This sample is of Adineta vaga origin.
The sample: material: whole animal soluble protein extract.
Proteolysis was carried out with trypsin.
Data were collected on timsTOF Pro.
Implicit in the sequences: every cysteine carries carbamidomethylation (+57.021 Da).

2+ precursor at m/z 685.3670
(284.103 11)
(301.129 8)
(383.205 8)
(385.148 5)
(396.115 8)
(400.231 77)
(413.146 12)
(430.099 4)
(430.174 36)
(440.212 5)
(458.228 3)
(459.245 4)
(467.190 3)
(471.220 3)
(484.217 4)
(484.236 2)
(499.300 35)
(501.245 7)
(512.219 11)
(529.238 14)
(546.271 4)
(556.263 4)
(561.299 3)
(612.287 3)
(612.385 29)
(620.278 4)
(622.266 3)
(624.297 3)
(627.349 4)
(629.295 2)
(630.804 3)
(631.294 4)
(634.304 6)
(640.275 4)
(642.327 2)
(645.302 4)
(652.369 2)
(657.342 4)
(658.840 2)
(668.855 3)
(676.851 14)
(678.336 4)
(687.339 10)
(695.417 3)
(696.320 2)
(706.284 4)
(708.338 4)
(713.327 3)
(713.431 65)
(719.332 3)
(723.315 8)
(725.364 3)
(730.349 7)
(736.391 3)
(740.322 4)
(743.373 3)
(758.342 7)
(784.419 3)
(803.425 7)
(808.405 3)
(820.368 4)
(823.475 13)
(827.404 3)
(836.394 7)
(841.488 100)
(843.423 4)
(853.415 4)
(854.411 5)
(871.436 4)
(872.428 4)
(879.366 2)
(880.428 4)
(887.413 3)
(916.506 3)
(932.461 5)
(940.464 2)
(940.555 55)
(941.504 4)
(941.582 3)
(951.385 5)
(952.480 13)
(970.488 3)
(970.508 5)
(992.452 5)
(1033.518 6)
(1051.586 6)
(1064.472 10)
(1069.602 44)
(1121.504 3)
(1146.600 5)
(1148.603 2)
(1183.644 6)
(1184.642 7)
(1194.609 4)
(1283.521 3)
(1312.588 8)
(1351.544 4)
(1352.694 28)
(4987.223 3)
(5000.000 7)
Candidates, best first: {"WNEVQTLVPQR": 0.99}
Modified residues: none
Formula: C61H96N18O18
Precursor mass error: +3.2 ppm
Intensity explained: 67%
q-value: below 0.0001
Residues whose order the peaks leave open: P9-R11
Annotation: 400.231 -> y3, 499.300 -> y4, 612.385 -> y5, 713.431 -> y6, 841.488 -> y7, 940.555 -> y8, 1069.602 -> y9, 1183.644 -> y10, 301.129 -> b2, 430.174 -> b3, 529.238 -> b4, 758.342 -> b6, 871.436 -> b7, 970.508 -> b8, 383.205 -> y3-NH3, 695.417 -> y6-H2O, 823.475 -> y7-H2O, 1051.586 -> y9-H2O, 284.103 -> b2-NH3, 413.146 -> b3-NH3, 512.219 -> b4-NH3, 640.275 -> b5-NH3, 853.415 -> b7-H2O, 854.411 -> b7-NH3, 952.480 -> b8-H2O, 501.245 -> a4, 730.349 -> a6, 676.851 -> parent-NH3 2+, 458.228 -> internal EVQT, 471.220 -> internal NEVQ, 1184.642 -> y10 iso1